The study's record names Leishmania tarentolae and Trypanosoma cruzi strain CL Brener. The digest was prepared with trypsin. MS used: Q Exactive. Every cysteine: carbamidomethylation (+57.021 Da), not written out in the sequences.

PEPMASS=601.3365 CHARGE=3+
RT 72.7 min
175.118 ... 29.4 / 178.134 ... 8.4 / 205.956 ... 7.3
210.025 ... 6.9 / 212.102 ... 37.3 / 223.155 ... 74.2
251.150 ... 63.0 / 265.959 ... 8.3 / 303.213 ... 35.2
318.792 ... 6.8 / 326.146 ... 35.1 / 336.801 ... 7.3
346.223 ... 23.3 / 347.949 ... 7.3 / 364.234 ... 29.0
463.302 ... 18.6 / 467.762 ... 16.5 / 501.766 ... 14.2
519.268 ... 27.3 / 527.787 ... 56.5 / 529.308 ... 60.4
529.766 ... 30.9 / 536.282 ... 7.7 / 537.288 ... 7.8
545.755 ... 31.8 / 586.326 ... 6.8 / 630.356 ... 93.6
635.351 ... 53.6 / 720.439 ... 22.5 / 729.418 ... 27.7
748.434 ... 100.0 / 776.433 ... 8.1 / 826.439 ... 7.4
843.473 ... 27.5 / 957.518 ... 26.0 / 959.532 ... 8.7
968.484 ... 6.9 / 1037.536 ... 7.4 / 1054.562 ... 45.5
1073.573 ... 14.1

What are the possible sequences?
HIIVN[Deamidated]GLPNNVTPEKR (confidence 95%)

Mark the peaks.
mz,ion
175.118,y_1
303.213,y_2
529.308,y_4
630.356,y_5
729.418,y_6
843.473,y_7
957.518,y_8
1054.562,y_9
527.787,y_9++
776.433,y_14++
251.150,b_2
364.234,b_3
463.302,b_4
635.351,b_6
748.434,b_7
959.532,b_9
1073.573,b_10
537.288,b_10++
826.439,y_7-NH3
1037.536,y_9-NH3
519.268,y_9-NH3++
346.223,b_3-H2O
223.155,a_2
720.439,a_7
212.102,PN internal
326.146,PNN internal

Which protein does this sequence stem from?
Translation initiation factor, putative (Tc00.1047053511303.60, Q4DSL1, Trypanosoma cruzi), residues 10 to 25 (other genes whose proteins hold it: 1).

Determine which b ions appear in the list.
b2, b3, b4, b6, b7, b9 and b10.

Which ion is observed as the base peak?
That's b_7 at m/z 748.434, in other words the first 7 residues (HIIVNGL), charge 1+.

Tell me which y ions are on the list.
y1, y2, y4, y5, y6, y7, y8, y9 and y14.